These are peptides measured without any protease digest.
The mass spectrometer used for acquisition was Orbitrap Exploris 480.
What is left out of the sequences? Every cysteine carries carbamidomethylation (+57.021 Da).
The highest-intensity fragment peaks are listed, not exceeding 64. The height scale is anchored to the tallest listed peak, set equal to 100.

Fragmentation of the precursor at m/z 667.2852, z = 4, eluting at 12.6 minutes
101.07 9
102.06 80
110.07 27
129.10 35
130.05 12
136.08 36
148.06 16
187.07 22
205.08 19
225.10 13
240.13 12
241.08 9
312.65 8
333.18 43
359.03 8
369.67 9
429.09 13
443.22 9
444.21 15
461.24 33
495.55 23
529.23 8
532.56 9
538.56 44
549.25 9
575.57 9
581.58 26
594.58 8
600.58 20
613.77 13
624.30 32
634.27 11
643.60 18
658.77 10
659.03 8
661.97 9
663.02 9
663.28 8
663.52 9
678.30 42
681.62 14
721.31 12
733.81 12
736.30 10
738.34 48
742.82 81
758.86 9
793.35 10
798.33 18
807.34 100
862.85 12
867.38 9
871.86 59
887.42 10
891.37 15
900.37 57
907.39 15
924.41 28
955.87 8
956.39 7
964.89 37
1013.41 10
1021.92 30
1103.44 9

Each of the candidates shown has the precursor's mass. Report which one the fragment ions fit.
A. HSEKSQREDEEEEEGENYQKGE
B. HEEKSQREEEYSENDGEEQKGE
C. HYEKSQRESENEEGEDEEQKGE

Selected: A, HSEKSQREDEEEEEGENYQKGE. Ion types: b and y; matched: 27 for A, 6 for B and 5 for C.

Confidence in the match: very strong
Annotated peaks: 101.07 immonium Q; 102.06 immonium E; 110.07 immonium H; 130.05 y(1)-18; 136.08 immonium Y; 148.06 y(1); 187.07 y(2)-18; 205.08 y(2); 225.10 b(2); 312.65 y(5)^2; 333.18 y(3); 369.67 y(6)^2; 443.22 y(4)-18; 444.21 y(4)-17; 461.24 y(4); 495.55 b(12)^3; 538.56 b(13)^3; 549.25 b(9)^2; 581.58 b(14)^3; 600.58 b(15)^3; 613.77 b(10)^2; 624.30 y(5); 643.60 b(16)^3; 663.02 precursor-17^4; 663.28 precursor-17^4 iso1; 678.30 b(11)^2; 681.62 b(17)^3; 721.31 y(6)-17; 733.81 b(12)-18^2; 738.34 y(6); 742.82 b(12)^2; 798.33 b(13)-18^2; 807.34 b(13)^2; 862.85 b(14)-18^2; 867.38 y(7); 871.86 b(14)^2; 891.37 b(15)-18^2; 900.37 b(15)^2; 907.39 y(8)-17; 924.41 y(8); 956.39 b(16)-17^2; 964.89 b(16)^2; 1013.41 b(17)-17^2; 1021.92 b(17)^2; 1103.44 b(18)^2